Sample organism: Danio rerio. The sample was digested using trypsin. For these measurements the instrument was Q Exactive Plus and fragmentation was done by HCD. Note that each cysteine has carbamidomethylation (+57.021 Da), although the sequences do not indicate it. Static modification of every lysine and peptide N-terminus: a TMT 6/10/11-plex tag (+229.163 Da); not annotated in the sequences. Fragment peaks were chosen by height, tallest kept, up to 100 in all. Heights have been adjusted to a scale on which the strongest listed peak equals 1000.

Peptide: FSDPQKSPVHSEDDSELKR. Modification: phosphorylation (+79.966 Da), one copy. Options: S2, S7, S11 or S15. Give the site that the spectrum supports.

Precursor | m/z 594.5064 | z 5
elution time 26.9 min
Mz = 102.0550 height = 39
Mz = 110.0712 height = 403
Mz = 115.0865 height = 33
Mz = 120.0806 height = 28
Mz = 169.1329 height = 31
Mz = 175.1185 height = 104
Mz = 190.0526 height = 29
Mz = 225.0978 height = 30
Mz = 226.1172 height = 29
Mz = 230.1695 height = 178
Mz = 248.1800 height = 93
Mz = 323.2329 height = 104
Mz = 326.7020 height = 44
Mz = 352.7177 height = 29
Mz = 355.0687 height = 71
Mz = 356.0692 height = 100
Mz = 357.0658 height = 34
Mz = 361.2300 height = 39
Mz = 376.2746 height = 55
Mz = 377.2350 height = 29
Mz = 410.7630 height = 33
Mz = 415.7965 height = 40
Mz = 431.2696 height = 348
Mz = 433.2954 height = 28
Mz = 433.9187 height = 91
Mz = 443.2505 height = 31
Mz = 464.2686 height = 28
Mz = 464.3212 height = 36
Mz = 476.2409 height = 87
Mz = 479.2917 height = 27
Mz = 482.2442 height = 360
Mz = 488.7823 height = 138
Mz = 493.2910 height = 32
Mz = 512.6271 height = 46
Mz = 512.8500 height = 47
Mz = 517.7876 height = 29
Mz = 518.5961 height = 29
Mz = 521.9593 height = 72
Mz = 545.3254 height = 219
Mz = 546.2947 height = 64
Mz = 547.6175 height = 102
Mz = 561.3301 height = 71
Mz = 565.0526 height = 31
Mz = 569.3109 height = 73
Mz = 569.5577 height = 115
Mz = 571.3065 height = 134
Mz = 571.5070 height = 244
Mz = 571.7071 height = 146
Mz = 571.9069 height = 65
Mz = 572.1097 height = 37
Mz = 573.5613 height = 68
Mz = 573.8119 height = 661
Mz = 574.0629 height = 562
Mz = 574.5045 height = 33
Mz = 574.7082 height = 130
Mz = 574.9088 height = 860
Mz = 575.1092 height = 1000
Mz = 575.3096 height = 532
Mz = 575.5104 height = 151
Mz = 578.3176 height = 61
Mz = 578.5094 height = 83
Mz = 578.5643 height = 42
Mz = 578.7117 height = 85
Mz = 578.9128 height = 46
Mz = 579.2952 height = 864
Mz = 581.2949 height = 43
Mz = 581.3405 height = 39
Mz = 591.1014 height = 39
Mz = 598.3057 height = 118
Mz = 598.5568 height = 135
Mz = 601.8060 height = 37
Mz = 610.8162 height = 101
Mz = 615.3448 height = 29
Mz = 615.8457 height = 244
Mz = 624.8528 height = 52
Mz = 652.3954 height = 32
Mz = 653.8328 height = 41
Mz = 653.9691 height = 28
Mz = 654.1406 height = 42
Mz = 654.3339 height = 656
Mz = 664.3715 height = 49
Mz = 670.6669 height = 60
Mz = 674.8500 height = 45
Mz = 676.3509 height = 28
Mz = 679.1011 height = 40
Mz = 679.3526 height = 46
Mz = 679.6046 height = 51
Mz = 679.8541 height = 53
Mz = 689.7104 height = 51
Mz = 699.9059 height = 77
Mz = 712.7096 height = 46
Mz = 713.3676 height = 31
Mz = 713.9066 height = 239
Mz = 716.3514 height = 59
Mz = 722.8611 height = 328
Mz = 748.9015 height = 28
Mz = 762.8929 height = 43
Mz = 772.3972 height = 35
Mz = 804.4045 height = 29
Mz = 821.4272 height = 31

The observation of y10^3+ at 482.2442, y9^2+ at 654.3339 and y10^2+ at 722.8611 is consistent with S7 and inconsistent with S11. Take b3 at 579.2952, b6^2+ at 581.3405 and b5 at 804.4045: this evidence fits S7 and not S2. Evidence: y5^2+ at 431.2696, y10^3+ at 482.2442 and y9^2+ at 654.3339. Fits S7. Does not fit S15. Modification site S7, peptide FSDPQKS[+79.9663]PVHSEDDSELKR.

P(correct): 99%
Explained peaks:
175.1185: y1
323.2329: y3^2+
431.2696: y5^2+
488.7823: y6^2+
546.2947: y7^2+
610.8162: y8^2+
654.3339: y9^2+
722.8611: y10^2+
482.2442: y10^3+
772.3972: y11^2+
547.6175: y12^3+
377.2350: b1
464.2686: b2
579.2952: b3
676.3509: b4
804.4045: b5
581.3405: b6^2+
762.8929: b9^2+
601.8060: y8-18^2+
615.8457: b7-98^2+
664.3715: b8-98^2+
713.9066: b9-98^2+
574.9088: precursor-98^5+
591.1014: precursor-17^5+
225.0978: HS internal
226.1172: PQ internal
102.0550: imm E
110.0712: imm H
120.0806: imm F
230.1695: tag ion
575.1092: precursor-98^5+ M+1
575.3096: precursor-98^5+ M+2
575.5104: precursor-98^5+ M+3